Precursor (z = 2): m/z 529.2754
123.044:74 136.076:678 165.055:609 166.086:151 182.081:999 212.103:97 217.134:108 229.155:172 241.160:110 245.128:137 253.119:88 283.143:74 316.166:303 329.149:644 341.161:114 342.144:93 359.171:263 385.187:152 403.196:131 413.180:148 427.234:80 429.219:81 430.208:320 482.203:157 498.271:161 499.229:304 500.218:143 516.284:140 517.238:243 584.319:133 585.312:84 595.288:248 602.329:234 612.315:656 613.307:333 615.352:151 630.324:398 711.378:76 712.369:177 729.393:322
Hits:
#1 NPFASLVFY (99%)
Mods: none
Theoretical neutral mass: 1056.5280 Da
Matched intensity: 72%
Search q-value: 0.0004
From protein: Pyridoxine-5'-phosphate oxidase (PNPO, Q9NVS9)
Location: 124-132
Organism: Homo sapiens
Observed mass: 1056.536 Da
Assigned peaks:
mz,ion
182.081,y1
136.076,imm. Y
612.315,b6-H2O
329.149,y2
630.324,b6
729.393,b7
430.208,b4
499.229,b5-H2O
316.166,int. PFA
359.171,b3
517.238,b5
602.329,a6
712.369,b7-NH3
615.352,int. PFASLV
413.180,b4-NH3
500.218,b5-NH3
516.284,int. PFASL
245.128,int. PF
403.196,int. PFAS
341.161,b3-H2O
217.134,int. PF-CO
212.103,b2
342.144,b3-NH3
711.378,b7-H2O

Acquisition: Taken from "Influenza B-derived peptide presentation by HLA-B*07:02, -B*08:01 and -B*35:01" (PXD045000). Organism(s): Homo sapiens. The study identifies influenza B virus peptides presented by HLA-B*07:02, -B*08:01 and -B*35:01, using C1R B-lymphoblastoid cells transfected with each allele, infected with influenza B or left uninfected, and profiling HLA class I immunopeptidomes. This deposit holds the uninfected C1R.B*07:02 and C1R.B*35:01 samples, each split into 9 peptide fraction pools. Sample details: strain: C1R.B*35:01; material: B-lymphoblastoid cells; genotype: transfected with HLA-B*35:01; treatment: uninfected; extract: HLA class I peptides immunopurified with W6/32 antibody; fraction: pool 6. The peptides were measured without protease digestion. The spectra were recorded on Q Exactive.